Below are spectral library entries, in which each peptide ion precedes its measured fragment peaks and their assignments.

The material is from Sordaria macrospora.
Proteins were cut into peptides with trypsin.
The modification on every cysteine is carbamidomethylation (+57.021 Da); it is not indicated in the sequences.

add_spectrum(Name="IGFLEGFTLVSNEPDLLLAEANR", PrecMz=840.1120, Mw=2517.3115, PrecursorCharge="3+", mz_values=np.array([175.119,185.056,199.181,202.082,213.087,226.082,227.176,243.134,244.092,261.162,272.134,273.160,289.161,298.176,314.098,318.181,326.171,331.124,360.199,401.221,402.208,403.269,411.260,431.266,439.255,447.223,489.242,530.256,532.313,560.277,651.317,673.362,734.347,736.400,752.353,764.395,786.447,831.416,847.435,865.439,899.531,960.522,961.514,964.507,978.530,1014.563,1015.550,1059.578,1077.586,1094.576,1111.610,1113.600,1125.609,1126.645,1146.607,1240.656,1354.681,1390.692,1407.686,1408.704,1424.720,1441.719,1603.739,1620.801]), intensity_values=np.array([6,3,2,6,17,2,2,2,3,1,1,2,4,2,3,10,14,6,15,2,2,2,2,1,4,5,23,2,1,62,1,69,3,2,2,6,36,2,14,7,11,7,5,4,11,8,5,5,6,5,100,3,1,7,2,2,4,2,5,8,1,6,2,2]), assignment=["y1","","internal-LL-CO","internal-SN","internal-PD","internal-NE-H2O","internal-LL","internal-LE","internal-NE","internal-FL","y2-NH3","","y2","","","b3","internal-PDL","internal-SNE","y3","","","a4","","b4","internal-PDLL","internal-GFLE","y4","","","y5","","y6","","a7","","b7","y7","","b8-H2O","b8","y8","b9-H2O","","","b9","y9","","b10-H2O","b10","y10-NH3","y10","","","","b11-H2O","y11","y12","b13-NH3","","","","y13","",""])
Conf.: 99%

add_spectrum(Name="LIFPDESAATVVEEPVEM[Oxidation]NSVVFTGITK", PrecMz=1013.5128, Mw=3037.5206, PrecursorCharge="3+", mz_values=np.array([211.143,227.175,229.117,248.160,259.094,282.181,326.171,342.129,358.161,371.175,418.265,519.311,563.786,571.235,587.245,654.275,666.381,672.281,687.340,718.297,737.901,753.338,765.454,766.443,769.904,771.358,856.371,864.511,870.415,872.416,900.408,918.406,944.459,951.543,956.444,971.390,999.458,1027.493,1045.500,1046.519,1065.590,1126.568,1127.517,1128.488,1130.575,1140.566,1144.576,1148.616,1149.595,1212.615,1213.634,1237.623,1238.608,1242.540,1244.622,1299.508,1323.630,1341.641,1397.647,1412.604,1473.781,1537.788,1642.683,1802.687]), intensity_values=np.array([7,29,11,19,7,4,11,11,4,6,22,16,5,11,4,12,50,5,12,4,4,22,35,9,8,5,6,19,6,11,4,5,4,13,100,4,5,63,11,7,24,11,18,10,4,5,12,5,4,16,6,42,16,5,4,12,5,35,7,14,25,84,11,5]), assignment=["","b2","internal-VE","y2","internal-EE","","internal-EPV","internal-PDE","internal-VEE","","y4","y5","","internal-PDESAA","internal-PVEM[Oxidation]N","","y6","","","","","","y7","","","","","y8","","","","","b9","y9","","","","b10-H2O","b10","","y10","b11-H2O","","","","","b11","","","y11","","","","","","","","","","","y14-CH4SO","y14","",""])
Conf.: 99%

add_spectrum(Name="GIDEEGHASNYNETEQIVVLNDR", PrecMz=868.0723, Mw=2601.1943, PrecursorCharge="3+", mz_values=np.array([210.026,213.087,226.082,231.098,240.098,244.093,245.077,248.160,258.109,285.087,286.140,290.145,302.112,327.129,359.157,404.189,425.311,470.271,474.255,500.244,517.275,616.340,637.324,709.292,715.409,738.306,741.795,750.804,751.292,766.362,809.333,828.495,873.335,878.855,879.427,888.352,896.376,897.366,939.530,940.509,956.557,992.403,1002.379,1010.413,1068.567,1085.594,1145.473,1156.458,1173.474,1186.644,1191.466,1270.478,1287.539,1288.518,1305.525,1416.561,1434.556,1500.573,1509.631,1549.617,1611.619,1628.636,1646.645,1647.635]), intensity_values=np.array([19,2,3,6,4,5,4,8,2,5,4,4,5,2,5,17,2,3,30,3,37,55,11,4,100,6,2,2,2,10,6,39,3,3,7,3,3,2,6,4,33,3,2,12,2,21,2,2,21,16,6,2,6,7,6,12,7,2,9,6,3,5,2,6]), assignment=["","internal-ET-H2O","internal-NE-H2O","internal-ET","internal-EQ-H2O","internal-NE","internal-DE","","internal-EQ","","b3","y2","","","internal-TEQ","y3","internal-IVVL","y8-NH3++","","y4-NH3","y4","y5","","","y6","b7","","b14-NH3++","","","b8","y7","","b16-H2O++","","","b9","","y8-NH3","","y8","b10-H2O","","b10","y9-NH3","y9","","b11-NH3","b11","y10","","","b12","","","b13","","b14-NH3","","","","b15-H2O","b15",""])
Conf.: 99%

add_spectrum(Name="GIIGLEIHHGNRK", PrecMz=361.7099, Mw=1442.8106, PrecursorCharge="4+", mz_values=np.array([102.054,110.071,120.081,129.102,136.075,143.118,166.061,171.112,175.119,215.139,251.150,258.100,275.124,299.206,300.154,301.798,301.840,306.171,310.653,346.183,367.195,380.192,413.239,422.711,431.239,431.720,457.249,469.313,474.278,477.760,483.241,485.258,493.281,495.765,516.769,522.300,550.298,552.306,571.817,594.312,611.337,620.303,687.348,748.395,861.479,972.509,990.511,1160.629]), intensity_values=np.array([1,16,2,6,3,100,1,30,4,3,6,1,2,5,9,14,3,3,4,9,1,5,1,4,6,3,1,3,15,1,14,2,1,10,2,3,5,5,2,2,31,8,4,21,3,7,1,28]), assignment=["E immonium","H immonium","","y1-H2O","","a2","","b2","","","internal-IH","","internal-HH","","internal-GLE","","","y5++","","","","internal-EIH","internal-IGLE","","y7++","","y4-NH3","","y4","","","","","y8++","","","","y9++","y10-H2O++","y5-NH3","y5","","","y6","y7","y8-H2O","","y10"])
Conf.: 99%